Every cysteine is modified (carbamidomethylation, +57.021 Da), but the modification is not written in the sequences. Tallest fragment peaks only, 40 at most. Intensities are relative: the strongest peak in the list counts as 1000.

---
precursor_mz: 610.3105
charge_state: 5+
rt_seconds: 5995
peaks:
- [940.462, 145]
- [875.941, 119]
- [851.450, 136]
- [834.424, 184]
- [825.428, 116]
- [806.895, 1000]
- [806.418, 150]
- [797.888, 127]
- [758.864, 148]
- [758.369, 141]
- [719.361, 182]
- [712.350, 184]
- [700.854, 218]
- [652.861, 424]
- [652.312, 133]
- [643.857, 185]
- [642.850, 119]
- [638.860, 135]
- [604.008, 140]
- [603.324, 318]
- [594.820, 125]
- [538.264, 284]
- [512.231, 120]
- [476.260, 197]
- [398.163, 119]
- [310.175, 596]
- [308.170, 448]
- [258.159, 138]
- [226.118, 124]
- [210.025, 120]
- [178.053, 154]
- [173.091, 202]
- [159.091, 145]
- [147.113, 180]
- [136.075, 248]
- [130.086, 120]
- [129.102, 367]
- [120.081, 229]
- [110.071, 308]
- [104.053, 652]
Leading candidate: IGHPAPNFKATAVMPDGQFKDISLSDYK - almost certain, 99%
Modified residues: none
Chemical formula: C138H211N35O41S
Backbone bonds with an ion: 14 of 27
From protein: Peroxiredoxin-1 (PRDX1, Q06830)
Location: 8-35
Precursor neutral mass: 3046.516 Da
Residues the ladder does not order: I1-H3, P4-A5, P6-F8, K9-A12, G17-K20, S23-L24, S25-D26
Fragment ions: imm(M) = 104.053, imm(H) = 110.071, imm(F) = 120.081, y1-H2O = 129.102, y1-NH3 = 130.086, imm(Y) = 136.075, y1 = 147.113, int(AT) = 173.091, b3 = 308.170, y2 = 310.175, int(PDGQ) = 398.163, b5 = 476.260, y4 = 512.231, y14³⁺ = 538.264, b12²⁺ = 603.324, b13-H2O²⁺ = 643.857, b13²⁺ = 652.861, y12²⁺ = 700.854, y6 = 712.350, y13²⁺ = 758.369, y13²⁺ iso1 = 758.864, y14-H2O²⁺ = 797.888, y14²⁺ = 806.895, y7 = 825.428, b8 = 834.424, y8 = 940.462

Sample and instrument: In terms of species, the sample is from Homo sapiens. Sample conditions: material: UPS1 protein standard spike-in; dose: 600 fmol UPS1; method: Q Exactive shotgun LC-MS/MS. The digest was prepared with trypsin. The peptide ions were fragmented by HCD.